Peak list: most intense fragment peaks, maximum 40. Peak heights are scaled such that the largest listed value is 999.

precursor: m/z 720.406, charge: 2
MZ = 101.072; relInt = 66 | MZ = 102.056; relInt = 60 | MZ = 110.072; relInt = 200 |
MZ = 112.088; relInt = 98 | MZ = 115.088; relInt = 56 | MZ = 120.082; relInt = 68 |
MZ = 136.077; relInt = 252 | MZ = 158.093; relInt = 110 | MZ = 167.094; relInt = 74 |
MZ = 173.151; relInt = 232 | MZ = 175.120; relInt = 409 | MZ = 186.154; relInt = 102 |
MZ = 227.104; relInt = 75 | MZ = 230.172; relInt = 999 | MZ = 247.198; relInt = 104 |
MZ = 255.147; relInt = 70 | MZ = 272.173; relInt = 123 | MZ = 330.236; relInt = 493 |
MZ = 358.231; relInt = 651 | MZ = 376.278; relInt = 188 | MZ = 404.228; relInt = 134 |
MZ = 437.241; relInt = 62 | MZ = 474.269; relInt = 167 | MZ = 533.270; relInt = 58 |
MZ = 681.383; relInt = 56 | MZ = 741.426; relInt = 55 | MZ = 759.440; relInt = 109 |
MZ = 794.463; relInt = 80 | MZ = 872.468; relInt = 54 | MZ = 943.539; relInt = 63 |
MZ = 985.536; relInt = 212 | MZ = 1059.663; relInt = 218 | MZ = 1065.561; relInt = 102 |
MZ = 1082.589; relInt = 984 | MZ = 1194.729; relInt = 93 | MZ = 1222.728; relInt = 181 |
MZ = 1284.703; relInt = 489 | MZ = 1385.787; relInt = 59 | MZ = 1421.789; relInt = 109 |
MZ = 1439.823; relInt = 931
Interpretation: [TMT6plex]-QPPELLEASAR
Probability correct: 99%
Mods: a TMT 6/10/11-plex tag on the N-terminus
Molecular formula: C60[13C]4H107N16[15N]O20
Monoisotopic mass: 1438.7983 Da
Intensity explained: 66%
Cleavages seen: 7 of 10
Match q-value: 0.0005
Observed mass: 1438.797 Da
Residues whose order the peaks leave open: P3-E4, A8-A10
What each peak is:
  101.072 Imm-Q
  102.056 Imm-E
  112.088 Imm-R-NH3
  158.093 y1-NH3
  175.120 y1
  230.172 whole tag
  330.236 a1
  358.231 b1
  404.228 y4
  437.241 int(PPEL)
  533.270 y5
  681.383 b4
  741.426 y7-H2O
  759.440 y7
  794.463 b5
  985.536 y9
  1065.561 y10-NH3
  1082.589 y10
  1439.823 precursor

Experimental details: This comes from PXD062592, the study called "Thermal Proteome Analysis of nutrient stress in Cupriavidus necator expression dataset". The analysed material came from Cupriavidus necator H16. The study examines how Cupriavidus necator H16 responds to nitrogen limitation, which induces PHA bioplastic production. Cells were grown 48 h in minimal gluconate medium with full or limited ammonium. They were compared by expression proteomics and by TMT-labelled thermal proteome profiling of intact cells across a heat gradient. Experimental condition: strain: H16; material: cells. Digestion was done with trypsin. Instrument | Q Exactive. The software merged each recognised isotope cluster into one peak at charge 1.